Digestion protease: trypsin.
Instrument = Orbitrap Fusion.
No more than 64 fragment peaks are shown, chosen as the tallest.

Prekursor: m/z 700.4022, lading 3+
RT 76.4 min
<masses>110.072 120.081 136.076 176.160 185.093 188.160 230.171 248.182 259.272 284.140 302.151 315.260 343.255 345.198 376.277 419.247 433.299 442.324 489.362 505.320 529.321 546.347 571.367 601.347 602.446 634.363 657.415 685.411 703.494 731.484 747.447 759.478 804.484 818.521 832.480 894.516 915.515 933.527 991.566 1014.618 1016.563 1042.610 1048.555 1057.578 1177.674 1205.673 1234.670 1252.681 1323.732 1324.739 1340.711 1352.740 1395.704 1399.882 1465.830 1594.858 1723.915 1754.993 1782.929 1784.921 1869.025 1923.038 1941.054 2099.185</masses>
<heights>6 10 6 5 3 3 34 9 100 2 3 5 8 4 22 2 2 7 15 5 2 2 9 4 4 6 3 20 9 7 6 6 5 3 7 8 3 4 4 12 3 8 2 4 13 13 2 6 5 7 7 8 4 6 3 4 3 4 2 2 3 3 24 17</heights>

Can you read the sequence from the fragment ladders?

With m/z 700.4022 and charge 3+, the precursor has a neutral mass of 2098.185 Da.

y ladder, read from the C-terminal end, beginning with water plus a proton (19.018):
y1 376.277: +357.259 = K(+229.16)
y2 505.320: +129.043 = E
y3 634.363: +129.043 = E
y4 747.447: +113.084 = L/I
y5 894.516: +147.069 = F
y6 1057.578: +163.062 = Y
y8 1340.711: +283.133 = a gap that may be P + W (this step gives no order)
y10 1754.993: +414.282 = a gap that may be G + K(+229.16) (this step gives no order)
Final y -> MH+: 344.20 = D with the terminal +229.16

Beginning at a proton (1.007), read the b ions from the N-terminus:
b1 345.198: +344.191 = D with the terminal +229.16
b3 759.478: +414.280 = a gap that may be G + K(+229.16) (this step gives no order)
b5 1042.610: +283.132 = a gap that may be P + W (this step gives no order)
b6 1205.673: +163.063 = Y
b7 1352.740: +147.067 = F
b8 1465.830: +113.090 = L/I
b9 1594.858: +129.028 = E
b10 1723.915: +129.057 = E
What remains between the final b ion and the whole peptide (MH+, less water)? 357.27 = K(+229.16)

The steps fix [TMT6plex]-D(414.280 Da)(283.132 Da)YFLEEK[TMT6plex], where a mass stands for residues that they leave open. I and L are not distinguished.

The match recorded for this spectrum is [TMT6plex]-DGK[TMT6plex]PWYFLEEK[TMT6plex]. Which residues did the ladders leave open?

414.280 Da is GK[TMT6plex], whose residues add up to 414.279.
283.132 Da is PW, whose residues add up to 283.132.
The whole peptide comes to 2098.171 Da, against 2098.185 measured.

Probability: 90%
Fragment assignments: y1 at 376.277; y2 at 505.320; y3 at 634.363; y4 at 747.447; y5 at 894.516; y6 at 1057.578; y8 at 1340.711; y10 at 1754.993; b1 at 345.198; b3 at 759.478; b5 at 1042.610; b6 at 1205.673; b7 at 1352.740; b8 at 1465.830; b9 at 1594.858; b10 at 1723.915; a3 at 731.484; a5 at 1014.618; a6 at 1177.674; prec at 2099.185; imm. F at 120.081; imm. Y at 136.076; intact tag at 230.171